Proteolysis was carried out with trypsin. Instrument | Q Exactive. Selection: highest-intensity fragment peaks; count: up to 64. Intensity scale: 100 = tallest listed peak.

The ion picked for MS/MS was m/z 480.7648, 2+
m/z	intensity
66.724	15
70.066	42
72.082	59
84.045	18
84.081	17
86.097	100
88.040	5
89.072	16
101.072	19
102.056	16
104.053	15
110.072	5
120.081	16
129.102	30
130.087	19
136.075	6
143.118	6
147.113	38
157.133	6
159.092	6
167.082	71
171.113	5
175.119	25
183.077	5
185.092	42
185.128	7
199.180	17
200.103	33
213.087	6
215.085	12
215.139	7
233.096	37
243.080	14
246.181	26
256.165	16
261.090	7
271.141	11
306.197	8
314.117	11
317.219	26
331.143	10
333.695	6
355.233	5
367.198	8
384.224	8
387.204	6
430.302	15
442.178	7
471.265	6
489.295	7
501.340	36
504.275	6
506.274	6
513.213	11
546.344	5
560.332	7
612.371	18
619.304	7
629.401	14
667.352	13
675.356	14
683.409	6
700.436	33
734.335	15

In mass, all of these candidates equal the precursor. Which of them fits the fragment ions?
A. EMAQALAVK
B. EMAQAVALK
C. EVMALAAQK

Final answer: A, EMAQALAVK. Counting the matched b and y ions gives 8 for A, 6 for B and 1 for C.

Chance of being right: 99%
Assignments: 86.097 -> imm L/I | 72.082 -> imm V | 147.113 -> y(1)+ | 233.096 -> a(2)+ | 501.340 -> y(5)+ | 200.103 -> internal-AQ | 700.436 -> y(7)+ | 129.102 -> y(1)-H2O+ | 317.219 -> y(3)+ | 246.181 -> y(2)+ | 101.072 -> imm Q | 130.087 -> y(1)-NH3+ | 84.045 -> imm E-H2O | 612.371 -> y(6)-NH3+ | 84.081 -> imm K-NH3 | 102.056 -> a(1)+ | 256.165 -> internal-ALA | 430.302 -> y(4)+ | 104.053 -> imm M | 629.401 -> y(6)+ | 243.080 -> b(2)-H2O+ | 314.117 -> b(3)-H2O+ | 271.141 -> internal-AQA | 513.213 -> b(5)-H2O+ | 331.143 -> internal-MAQ | 384.224 -> internal-AQAL | 185.128 -> internal-AL | 261.090 -> b(2)+ | 442.178 -> b(4)-H2O+ | 683.409 -> y(7)-NH3+ | 157.133 -> internal-AL-CO | 143.118 -> internal-AV-CO | 355.233 -> internal-ALAV | 171.113 -> internal-AV